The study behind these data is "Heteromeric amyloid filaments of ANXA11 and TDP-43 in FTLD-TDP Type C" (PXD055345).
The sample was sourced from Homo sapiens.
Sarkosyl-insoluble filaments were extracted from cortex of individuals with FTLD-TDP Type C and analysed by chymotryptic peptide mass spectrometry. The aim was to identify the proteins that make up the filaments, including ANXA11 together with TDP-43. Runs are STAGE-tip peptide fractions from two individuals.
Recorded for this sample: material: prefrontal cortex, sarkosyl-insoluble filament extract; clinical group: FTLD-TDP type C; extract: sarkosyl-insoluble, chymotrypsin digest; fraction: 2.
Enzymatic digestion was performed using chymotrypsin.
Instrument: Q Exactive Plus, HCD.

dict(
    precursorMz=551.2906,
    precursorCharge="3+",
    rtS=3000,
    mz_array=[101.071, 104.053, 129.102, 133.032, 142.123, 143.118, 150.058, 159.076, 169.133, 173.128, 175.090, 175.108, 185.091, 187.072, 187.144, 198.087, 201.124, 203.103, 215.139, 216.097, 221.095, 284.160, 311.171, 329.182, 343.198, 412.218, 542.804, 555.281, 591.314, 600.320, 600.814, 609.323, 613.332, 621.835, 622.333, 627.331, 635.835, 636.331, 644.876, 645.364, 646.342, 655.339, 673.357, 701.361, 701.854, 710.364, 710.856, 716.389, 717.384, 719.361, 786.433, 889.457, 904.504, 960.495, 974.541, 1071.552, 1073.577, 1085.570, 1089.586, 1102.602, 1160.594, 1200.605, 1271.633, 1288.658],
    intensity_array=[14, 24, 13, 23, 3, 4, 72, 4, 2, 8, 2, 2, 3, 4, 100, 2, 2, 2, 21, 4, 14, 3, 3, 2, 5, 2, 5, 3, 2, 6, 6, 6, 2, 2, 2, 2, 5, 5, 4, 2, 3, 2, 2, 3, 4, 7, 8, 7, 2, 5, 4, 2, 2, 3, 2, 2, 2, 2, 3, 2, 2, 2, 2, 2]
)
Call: TIQSLKDTKTTVDAM
Confidence: 90%
Molecular formula: C69H122N18O26S
Share of listed intensity explained: 70%
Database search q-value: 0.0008
Protein match: Charged multivesicular body protein 5 (CHMP5, Q9NZZ3)
Organism: Homo sapiens
Neutral mass: 1650.850 Da
Order taken from the database: T1-I2, S4-L5, K6-D7, T8-D13
Peak assignments: 101.071 is imm. Q | 104.053 is imm. M | 150.058 is y1+ | 159.076 is internal DA-CO | 173.128 is internal SL-CO | 175.108 is internal TT-CO | 185.091 is internal TT-H2O | 187.072 is internal DA | 187.144 is a2+ | 198.087 is internal QS-H2O | 201.124 is internal SL | 203.103 is internal TT | 215.139 is b2+ | 216.097 is internal QS | 221.095 is y2+ | 311.171 is internal IQS-H2O | 329.182 is internal IQS | 343.198 is b3+ | 412.218 is b4-H2O+ | 555.281 is y10++ | 655.339 is y12++ | 710.364 is y13-H2O++ | 710.856 is y13-NH3++ | 716.389 is b13++ | 719.361 is y13++ | 786.433 is b7+